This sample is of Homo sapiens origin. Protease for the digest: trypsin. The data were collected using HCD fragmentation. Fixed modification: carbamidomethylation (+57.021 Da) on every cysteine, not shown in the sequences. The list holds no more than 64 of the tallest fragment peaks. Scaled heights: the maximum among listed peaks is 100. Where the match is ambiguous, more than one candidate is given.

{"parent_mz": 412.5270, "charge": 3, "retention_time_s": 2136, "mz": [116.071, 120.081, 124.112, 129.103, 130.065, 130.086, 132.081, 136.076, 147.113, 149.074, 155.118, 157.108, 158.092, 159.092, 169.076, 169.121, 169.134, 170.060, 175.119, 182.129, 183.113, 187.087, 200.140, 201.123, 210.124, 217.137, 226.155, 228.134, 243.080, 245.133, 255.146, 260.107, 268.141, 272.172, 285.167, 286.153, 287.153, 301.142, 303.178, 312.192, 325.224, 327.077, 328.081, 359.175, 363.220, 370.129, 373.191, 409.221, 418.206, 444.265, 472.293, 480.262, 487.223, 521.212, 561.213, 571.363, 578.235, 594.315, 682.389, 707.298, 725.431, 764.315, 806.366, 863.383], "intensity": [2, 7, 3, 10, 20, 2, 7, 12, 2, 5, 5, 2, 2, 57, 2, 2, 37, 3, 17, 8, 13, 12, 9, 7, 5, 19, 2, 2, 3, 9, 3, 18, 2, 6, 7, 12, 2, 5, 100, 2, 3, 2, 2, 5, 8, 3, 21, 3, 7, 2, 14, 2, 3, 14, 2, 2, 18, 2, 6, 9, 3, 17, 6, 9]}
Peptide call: LMQVWCDQR
Reliability: secure, 99%
Molecular formula: C52H82N16O15S2
Precursor error: +0.4 ppm
Neutral mass: 1234.559 Da
Peaks accounted for:
y1-H2O: 157.108
y1-NH3: 158.092
W immonium: 159.092
y1: 175.119
int(QV-CO): 200.140
a2: 217.137
int(QV): 228.134
b2: 245.133
int(MQ): 260.107
y2-H2O: 285.167
y2-NH3: 286.153
y2: 303.178
int(MQV): 359.175
b3: 373.191
y3: 418.206
y7-H2O^2: 487.223
y4-NH3: 561.213
y4: 578.235
y5: 764.315
y6: 863.383